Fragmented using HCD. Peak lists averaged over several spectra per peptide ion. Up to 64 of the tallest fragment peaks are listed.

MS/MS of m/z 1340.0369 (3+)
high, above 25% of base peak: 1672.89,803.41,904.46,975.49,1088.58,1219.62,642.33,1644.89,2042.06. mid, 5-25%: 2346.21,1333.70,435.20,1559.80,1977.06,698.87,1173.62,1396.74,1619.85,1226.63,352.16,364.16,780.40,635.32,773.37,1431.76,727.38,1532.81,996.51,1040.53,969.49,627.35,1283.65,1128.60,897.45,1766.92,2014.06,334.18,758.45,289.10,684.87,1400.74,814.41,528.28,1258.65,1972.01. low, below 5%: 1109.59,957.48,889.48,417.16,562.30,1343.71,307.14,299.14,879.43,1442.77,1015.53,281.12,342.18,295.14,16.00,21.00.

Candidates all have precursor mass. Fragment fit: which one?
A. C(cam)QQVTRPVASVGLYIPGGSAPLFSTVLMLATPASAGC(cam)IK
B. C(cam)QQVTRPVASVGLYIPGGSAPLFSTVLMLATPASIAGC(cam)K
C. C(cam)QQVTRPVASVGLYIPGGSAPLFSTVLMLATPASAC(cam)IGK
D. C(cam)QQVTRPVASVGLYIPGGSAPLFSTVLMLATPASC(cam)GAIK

B fits best.

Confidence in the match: 99%
Fragment matches: y2 +C(cam)K 307.14, y3 +G 364.16, y4 +A 435.20, y6 +SI 635.32, y8 +PA 803.41, y9 +T 904.46, y10 +A 975.49, y11 +L 1088.58, y12 +M 1219.62, y14 +VL 1431.76, y15 +T 1532.81, y16 +S 1619.85, y17 +F 1766.92, y19 +PL 1977.06, y24 2346.21, y24++ 1173.62, b2 +C(cam)Q 289.10, b3 +Q 417.16, b6 +VTR 773.37, b8 +PV 969.49, b9 +A 1040.53, b11 +SV 1226.63, b12 +G 1283.65, b12++ 642.33, b13 +L 1396.74, b13++ 698.87, b14 +Y 1559.80, b14++ 780.40, b15 +I 1672.89, b20 2042.06, b26++ 1343.71, y10-H2O 957.48, a15 1644.89, a20 2014.06, int PGGS 299.14, int GLY 334.18